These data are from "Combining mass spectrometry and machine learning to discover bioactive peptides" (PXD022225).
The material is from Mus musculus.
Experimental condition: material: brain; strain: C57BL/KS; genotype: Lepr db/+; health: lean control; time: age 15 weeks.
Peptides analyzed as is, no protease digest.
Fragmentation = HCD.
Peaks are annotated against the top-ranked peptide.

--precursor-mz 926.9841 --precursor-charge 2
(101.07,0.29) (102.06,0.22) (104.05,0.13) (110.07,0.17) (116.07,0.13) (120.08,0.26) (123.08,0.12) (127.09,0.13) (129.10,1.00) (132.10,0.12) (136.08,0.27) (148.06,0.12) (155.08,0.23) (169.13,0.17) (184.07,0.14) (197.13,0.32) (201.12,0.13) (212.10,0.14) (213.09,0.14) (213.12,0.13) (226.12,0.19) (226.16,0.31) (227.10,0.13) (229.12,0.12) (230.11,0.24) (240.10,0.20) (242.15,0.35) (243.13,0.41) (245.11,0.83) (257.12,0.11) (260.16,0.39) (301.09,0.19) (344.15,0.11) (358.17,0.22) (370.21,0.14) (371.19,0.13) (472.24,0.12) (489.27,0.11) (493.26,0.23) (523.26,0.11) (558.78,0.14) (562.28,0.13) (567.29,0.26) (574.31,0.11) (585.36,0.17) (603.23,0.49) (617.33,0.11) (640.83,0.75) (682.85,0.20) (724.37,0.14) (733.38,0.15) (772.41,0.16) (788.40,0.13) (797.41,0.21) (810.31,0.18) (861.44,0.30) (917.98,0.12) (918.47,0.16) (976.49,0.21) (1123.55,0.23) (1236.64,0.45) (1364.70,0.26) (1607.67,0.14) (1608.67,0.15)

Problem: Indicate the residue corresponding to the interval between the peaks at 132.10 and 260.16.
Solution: The spacing comes out at 128.06. That corresponds to glutamine (Q), residue mass 128.06.

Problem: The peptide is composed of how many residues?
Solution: Its length is 17 residues.

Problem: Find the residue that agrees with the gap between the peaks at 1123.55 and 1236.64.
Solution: A gap of 113.09 fits leucine or isoleucine (L/I), residue mass 113.08.

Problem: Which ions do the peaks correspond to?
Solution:
101.07  immonium Q
102.06  immonium E
110.07  immonium H
120.08  immonium F
132.10  y1
212.10  internal AGT-H2O
226.16  b2
230.11  internal AGT
242.15  y2-H2O
243.13  y2-NH3
260.16  y2
358.17  internal QTQ
370.21  y3-H2O
371.19  y3-NH3
472.24  y4-NH3
489.27  y4
562.28  b11++
617.33  y5
682.85  b13++
724.37  b14-H2O++
733.38  b14++
788.40  b15-H2O++
797.41  b15++
861.44  b16++
917.98  prec-H2O++
918.47  prec-NH3++
976.49  b10
1123.55  b11
1236.64  b12
1364.70  b13

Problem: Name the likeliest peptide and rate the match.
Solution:
#1 PKPHSEAGTAFIQTQQL | 99%

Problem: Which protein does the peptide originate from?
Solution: Pyruvate kinase PKM (Pkm, P52480), residues 2 to 18.

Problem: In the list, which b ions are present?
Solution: b2, b10, b11, b12, b13, b14, b15 and b16.

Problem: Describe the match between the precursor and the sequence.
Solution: By calculation the m/z is 926.9812, which means an error of +3.1 ppm.